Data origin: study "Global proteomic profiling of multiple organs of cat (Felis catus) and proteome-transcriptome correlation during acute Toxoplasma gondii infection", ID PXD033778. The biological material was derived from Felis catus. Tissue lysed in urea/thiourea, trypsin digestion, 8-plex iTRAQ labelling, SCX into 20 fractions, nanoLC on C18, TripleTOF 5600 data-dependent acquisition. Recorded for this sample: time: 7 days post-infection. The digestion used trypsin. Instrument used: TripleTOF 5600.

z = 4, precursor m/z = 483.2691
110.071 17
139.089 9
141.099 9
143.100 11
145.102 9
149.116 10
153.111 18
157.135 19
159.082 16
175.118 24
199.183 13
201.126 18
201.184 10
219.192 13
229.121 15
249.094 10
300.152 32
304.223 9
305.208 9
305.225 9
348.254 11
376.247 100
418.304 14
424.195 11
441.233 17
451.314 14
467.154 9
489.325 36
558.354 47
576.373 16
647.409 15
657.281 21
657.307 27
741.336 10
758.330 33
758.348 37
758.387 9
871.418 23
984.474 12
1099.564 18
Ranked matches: {"(itraq8)-ALSAIADLLTSEHER": "very high, 99%"}
Formula: C76[13C]7H140N23[15N]O28; Cleavages seen: 8 of 14; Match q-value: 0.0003; Protein: Catenin delta 1 (CTNND1, A0ABI8A0H2); Species: Felis catus; Observed mass: 1929.047 Da; Stretches of unproven order: I5-L8, S11-E14
Assignments: 110.071 = imm. H, 175.118 = y1, 229.121 = DL internal, 348.254 = a1, 376.247 = b1, 424.195 = y3-NH3, 489.325 = b2, 558.354 = b3-H2O, 576.373 = b3, 647.409 = b4, 657.307 = y5, 758.348 = y6, 871.418 = y7